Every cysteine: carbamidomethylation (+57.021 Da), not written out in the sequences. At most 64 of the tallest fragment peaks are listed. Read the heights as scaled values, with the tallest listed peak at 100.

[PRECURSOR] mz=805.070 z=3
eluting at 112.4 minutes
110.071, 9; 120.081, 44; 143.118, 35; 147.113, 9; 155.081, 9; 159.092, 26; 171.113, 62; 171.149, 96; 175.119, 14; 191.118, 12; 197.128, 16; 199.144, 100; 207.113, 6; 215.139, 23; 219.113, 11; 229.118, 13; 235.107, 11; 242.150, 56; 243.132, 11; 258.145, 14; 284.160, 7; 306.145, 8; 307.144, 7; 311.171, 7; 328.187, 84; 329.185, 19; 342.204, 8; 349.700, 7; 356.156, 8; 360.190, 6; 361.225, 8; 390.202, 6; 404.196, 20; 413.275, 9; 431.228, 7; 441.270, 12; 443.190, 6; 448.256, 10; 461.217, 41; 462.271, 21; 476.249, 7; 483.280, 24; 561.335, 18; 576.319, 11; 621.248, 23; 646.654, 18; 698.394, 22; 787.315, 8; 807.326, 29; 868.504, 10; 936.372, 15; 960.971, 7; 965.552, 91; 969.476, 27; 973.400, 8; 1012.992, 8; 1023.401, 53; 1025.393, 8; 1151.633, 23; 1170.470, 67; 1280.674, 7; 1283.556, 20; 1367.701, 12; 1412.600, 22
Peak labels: 175.12 (y1+); 462.27 (y4+); 561.34 (y5+); 698.39 (y6+); 349.70 (y6++); 868.50 (y8+); 965.55 (y9+); 483.28 (y9++); 1151.63 (y10+); 576.32 (y10++); 1280.67 (y11+); 1367.70 (y12+); 969.48 (y18++); 1012.99 (y19++); 171.11 (b2+); 242.15 (b3+); 476.25 (b5+); 960.97 (y18-NH3++); 143.12 (a2+); 448.26 (a5+); 306.15 (internal AFS); 356.16 (internal PGSN); 443.19 (internal PGSNS); 110.07 (Imm-H); 120.08 (Imm-F); 159.09 (Imm-W)
Proposed peptide: GLAFSPGSNSQSEWPGLHVSSIR
Estimated confidence: secure
Runners-up: -
Elemental formula: C106H161N31O34
Theoretical neutral mass: 2412.1822 Da
Cleavages seen: 13 of 22
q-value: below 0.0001
Protein: MIR domain-containing protein (CHLRE_16g665450v5, A0A2K3CTW4)
Measured neutral mass: 2412.188 Da
Order not fixed by the main ion series: G1-L2, P6-Q11, G16-L17, S20-I22

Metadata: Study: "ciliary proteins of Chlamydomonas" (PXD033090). Sample origin: Chlamydomonas reinhardtii. Recorded for this sample: strain: 21gr (CC-1690, mt+); genotype: wild type; material: cilia. The digesting enzyme was trypsin. Instrument: Q Exactive HF (fragmentation by HCD).